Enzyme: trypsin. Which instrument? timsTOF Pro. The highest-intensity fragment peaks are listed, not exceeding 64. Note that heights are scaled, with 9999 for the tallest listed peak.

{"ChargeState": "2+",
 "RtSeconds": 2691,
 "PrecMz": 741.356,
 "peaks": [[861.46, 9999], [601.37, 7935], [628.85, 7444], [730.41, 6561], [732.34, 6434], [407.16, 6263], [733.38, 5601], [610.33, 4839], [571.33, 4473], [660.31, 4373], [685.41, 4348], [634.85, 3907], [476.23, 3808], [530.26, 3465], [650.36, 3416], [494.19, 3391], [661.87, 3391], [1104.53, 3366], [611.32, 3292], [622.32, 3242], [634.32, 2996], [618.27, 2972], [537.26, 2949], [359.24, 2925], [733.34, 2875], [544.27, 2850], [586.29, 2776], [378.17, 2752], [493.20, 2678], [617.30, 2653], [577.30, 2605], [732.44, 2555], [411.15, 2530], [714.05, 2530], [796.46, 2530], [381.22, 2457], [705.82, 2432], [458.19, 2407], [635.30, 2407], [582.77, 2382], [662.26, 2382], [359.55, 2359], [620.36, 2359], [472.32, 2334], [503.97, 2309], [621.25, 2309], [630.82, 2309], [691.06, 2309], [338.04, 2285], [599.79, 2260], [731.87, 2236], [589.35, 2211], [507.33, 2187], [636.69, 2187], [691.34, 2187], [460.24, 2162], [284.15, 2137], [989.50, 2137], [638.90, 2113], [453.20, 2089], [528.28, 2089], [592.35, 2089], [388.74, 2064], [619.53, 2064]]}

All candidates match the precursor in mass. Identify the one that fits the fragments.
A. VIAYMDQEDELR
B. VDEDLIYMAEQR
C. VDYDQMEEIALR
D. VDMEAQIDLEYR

C; VDYDQMEEIALR.

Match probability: 0.99
Peaks accounted for:
861.46 → y7
601.37 → y5
730.41 → y6
732.34 → p-H2O++
407.16 → int(YDQ)
1104.53 → y9
359.24 → y3
544.27 → y9-NH3++
378.17 → b3
493.20 → b4
472.32 → y4
621.25 → b5
989.50 → y8